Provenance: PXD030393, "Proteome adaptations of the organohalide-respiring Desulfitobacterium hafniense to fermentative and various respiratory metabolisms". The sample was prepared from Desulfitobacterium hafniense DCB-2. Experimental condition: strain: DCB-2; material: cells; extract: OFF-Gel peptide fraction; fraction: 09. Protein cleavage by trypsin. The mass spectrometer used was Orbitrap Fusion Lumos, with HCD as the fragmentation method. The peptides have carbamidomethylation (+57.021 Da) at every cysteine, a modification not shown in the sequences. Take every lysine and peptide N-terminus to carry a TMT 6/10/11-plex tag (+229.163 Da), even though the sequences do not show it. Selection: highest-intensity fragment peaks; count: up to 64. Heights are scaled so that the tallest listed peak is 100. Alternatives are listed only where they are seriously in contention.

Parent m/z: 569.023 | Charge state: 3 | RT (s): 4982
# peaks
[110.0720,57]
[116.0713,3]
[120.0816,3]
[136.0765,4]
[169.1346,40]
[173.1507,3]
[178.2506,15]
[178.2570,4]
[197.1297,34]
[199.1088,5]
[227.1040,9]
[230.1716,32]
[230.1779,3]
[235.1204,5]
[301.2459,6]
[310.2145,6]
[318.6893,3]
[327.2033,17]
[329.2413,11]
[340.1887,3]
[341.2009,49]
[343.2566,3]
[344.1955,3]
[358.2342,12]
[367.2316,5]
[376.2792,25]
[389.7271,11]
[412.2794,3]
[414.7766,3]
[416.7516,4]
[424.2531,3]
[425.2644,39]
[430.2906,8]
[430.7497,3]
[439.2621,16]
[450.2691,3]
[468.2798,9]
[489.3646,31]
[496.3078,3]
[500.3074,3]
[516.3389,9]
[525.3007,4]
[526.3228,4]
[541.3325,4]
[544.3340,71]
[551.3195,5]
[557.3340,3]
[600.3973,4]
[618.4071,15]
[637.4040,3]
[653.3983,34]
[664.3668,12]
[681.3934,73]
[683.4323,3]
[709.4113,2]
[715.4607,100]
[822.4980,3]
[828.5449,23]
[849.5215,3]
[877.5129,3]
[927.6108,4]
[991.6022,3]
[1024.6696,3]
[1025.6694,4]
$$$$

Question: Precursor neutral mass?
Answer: A neutral mass of 1704.047 Da follows from (m/z − 1.00728) × 3.

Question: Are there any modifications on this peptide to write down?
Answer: No modification to report.

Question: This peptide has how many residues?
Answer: Peptide length = 11 residues.

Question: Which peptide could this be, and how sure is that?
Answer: VTNHPVLPELK
Posterior probability: 99%

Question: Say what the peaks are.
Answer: y4 at 715.4607, b4 at 681.3934, b3 at 544.3340, Imm-H at 110.0720, b4++ at 341.2009, int(PV-CO) at 169.1346, a4 at 653.3983, int(PV) at 197.1297, tag ion at 230.1716, y2 at 489.3646, y1 at 376.2792, y5 at 828.5449, b6++ at 439.2621, y3 at 618.4071, y4++ at 358.2342, b4-NH3 at 664.3668, b5++ at 389.7271, b1 at 329.2413, int(PE) at 227.1040, a3 at 516.3389, b2 at 430.2906, int(PVL) at 310.2145, a1 at 301.2459, int(PE-CO) at 199.1088, int(HP) at 235.1204, b3-H2O at 526.3228, y6 at 927.6108, y3-H2O at 600.3973, int(LPE) at 340.1887, b6 at 877.5129, a6 at 849.5215, y7 at 1024.6696, b6-NH3++ at 430.7497, b2-H2O at 412.2794, y5++ at 414.7766

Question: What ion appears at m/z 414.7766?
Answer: The ion y5++ accounts for m/z 414.7766: the last 5 residues (LPELK), charge 2+.